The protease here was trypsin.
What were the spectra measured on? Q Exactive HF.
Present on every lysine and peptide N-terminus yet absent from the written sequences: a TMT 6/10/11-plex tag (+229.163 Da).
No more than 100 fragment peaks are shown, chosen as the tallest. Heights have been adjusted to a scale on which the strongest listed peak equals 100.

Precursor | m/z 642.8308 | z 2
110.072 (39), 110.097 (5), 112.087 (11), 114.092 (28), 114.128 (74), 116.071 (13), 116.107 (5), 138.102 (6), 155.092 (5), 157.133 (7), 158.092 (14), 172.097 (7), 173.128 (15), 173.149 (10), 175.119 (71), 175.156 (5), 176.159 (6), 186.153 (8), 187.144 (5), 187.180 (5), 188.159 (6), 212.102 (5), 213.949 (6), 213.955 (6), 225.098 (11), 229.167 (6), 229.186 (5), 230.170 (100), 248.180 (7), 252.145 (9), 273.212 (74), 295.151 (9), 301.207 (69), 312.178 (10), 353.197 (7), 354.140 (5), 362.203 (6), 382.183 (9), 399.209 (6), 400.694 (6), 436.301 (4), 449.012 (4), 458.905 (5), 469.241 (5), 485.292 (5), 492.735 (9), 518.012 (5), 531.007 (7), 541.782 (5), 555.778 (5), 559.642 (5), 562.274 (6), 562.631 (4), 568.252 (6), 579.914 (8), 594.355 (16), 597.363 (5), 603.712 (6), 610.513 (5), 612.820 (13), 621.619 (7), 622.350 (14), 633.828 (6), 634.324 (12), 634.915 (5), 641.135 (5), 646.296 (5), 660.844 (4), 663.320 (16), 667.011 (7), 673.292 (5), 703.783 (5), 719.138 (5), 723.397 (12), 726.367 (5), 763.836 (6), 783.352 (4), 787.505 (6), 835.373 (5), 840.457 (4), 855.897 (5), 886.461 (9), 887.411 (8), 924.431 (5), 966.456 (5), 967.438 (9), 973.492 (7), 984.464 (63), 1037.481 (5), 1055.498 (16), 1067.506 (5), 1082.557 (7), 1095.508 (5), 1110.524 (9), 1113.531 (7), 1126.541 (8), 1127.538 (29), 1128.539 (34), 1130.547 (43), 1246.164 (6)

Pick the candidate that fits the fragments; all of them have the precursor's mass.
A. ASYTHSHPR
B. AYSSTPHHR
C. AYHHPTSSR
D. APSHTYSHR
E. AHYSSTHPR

(D)

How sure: 0.99
Peak labels:
m/z 230.170: whole tag
m/z 273.212: a1
m/z 175.119: y1
m/z 301.207: b1
m/z 984.464: y8
m/z 110.072: imm. H
m/z 663.320: y5
m/z 594.355: a4
m/z 158.092: y1-NH3
m/z 622.350: b4
m/z 723.397: b5
m/z 634.324: parent-NH3²⁺
m/z 225.098: int. SH
m/z 112.087: imm. R-NH3
m/z 312.178: y2
m/z 492.735: y8²⁺
m/z 295.151: y2-NH3
m/z 967.438: y8-NH3
m/z 382.183: y3-NH3
m/z 886.461: b6
m/z 887.411: y7
m/z 973.492: b7
m/z 353.197: b5-H2O²⁺
m/z 400.694: y6²⁺
m/z 562.274: y4
m/z 362.203: b5²⁺
m/z 633.828: parent-H2O²⁺
m/z 399.209: y3
m/z 555.778: b8²⁺
m/z 646.296: y5-NH3
m/z 966.456: y8-H2O
m/z 485.292: b3
m/z 673.292: int. PSHTYS
m/z 783.352: y6-NH3